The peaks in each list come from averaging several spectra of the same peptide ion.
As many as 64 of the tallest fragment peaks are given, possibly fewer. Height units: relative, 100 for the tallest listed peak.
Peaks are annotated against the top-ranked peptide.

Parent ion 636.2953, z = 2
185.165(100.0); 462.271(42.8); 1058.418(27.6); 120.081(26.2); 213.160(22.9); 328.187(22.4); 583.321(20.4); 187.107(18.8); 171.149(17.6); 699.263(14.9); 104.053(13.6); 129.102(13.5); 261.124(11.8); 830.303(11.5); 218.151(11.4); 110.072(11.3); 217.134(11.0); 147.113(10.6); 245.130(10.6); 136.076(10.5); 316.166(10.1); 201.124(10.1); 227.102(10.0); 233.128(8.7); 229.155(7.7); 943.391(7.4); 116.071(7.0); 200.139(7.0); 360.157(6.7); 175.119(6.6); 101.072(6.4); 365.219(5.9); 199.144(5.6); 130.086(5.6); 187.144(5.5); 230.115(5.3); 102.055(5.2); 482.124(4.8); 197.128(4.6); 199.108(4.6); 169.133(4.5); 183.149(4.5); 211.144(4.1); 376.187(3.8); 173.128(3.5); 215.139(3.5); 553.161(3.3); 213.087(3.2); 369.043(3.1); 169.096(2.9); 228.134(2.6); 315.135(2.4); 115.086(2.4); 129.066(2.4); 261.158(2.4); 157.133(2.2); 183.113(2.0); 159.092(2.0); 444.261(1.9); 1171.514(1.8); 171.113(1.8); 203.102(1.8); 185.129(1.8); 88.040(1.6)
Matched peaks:
y1 +K: 147.11
y2 +A: 218.15
y3 +F: 365.22
y4 +P: 462.27
b2 +VI: 213.16
b3 +D: 328.19
y1-H2O: 129.10
y1-NH3: 130.09
y2-H2O: 200.14
y2-NH3: 201.12
y4-H2O: 444.26
a2: 185.17
PF-CO internal: 217.13
LM(+15.99)-CO internal: 233.13
PF internal: 245.13
LM(+15.99) internal: 261.12
PFA internal: 316.17
imm(D): 88.04
imm(M): 104.05
imm(F): 120.08
Candidate: VIDLM(+15.99)C(+119.00)PFAK
Conf.: 99%
Alternatives: none
PTMs: oxidation on M5 and cysteinylation on C6
Formula: C55H90N12O16S3
Calculated mass: 1270.5760 Da
From protein: ATP synthase subunit beta (atpD, P0ABB4)
Order not shown by the fragments: V1-I2, L4-C6

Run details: This one is from Escherichia coli. Ion dissociation was performed by HCD.